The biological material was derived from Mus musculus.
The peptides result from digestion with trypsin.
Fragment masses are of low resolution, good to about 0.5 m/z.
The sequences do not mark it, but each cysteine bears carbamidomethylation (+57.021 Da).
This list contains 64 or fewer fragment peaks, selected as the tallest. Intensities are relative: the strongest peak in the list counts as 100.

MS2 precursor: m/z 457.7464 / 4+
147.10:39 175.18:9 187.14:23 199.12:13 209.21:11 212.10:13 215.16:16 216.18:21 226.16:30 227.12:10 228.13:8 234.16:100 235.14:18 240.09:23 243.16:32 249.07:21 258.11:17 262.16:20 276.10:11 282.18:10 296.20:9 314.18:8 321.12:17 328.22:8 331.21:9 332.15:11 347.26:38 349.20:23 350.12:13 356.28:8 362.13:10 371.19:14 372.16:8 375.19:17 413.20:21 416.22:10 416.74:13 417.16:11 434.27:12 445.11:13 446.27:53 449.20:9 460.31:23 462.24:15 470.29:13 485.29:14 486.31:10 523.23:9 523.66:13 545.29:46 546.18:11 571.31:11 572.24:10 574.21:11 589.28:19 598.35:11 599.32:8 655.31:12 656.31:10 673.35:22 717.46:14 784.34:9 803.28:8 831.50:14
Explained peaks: 147.10 (y1 +K) | 234.16 (y2 +S) | 347.26 (y3 +I) | 460.31 (y4 +L) | 589.28 (y5 +E) | 717.46 (y6 +K) | 831.50 (y7 +N) | 416.22 (y7(2+)) | 523.23 (y9(2+) +TL) | 276.10 (b2 +M[+15.9949]Q) | 413.20 (b3 +H) | 655.31 (b5 +LE) | 328.22 (b5(2+)) | 216.18 (y2-18) | 571.31 (y5-18) | 258.11 (b2-18)
Ranked matches:
- M[+15.9949]QHLEQTLNKELISK | 99%
PTMs: oxidation on M1 | Monoisotopic mass: 1826.9560 Da | Precursor mass error: +0.3 ppm | Backbone bonds with an ion: 11 of 14 | Measured neutral mass: 1826.956 Da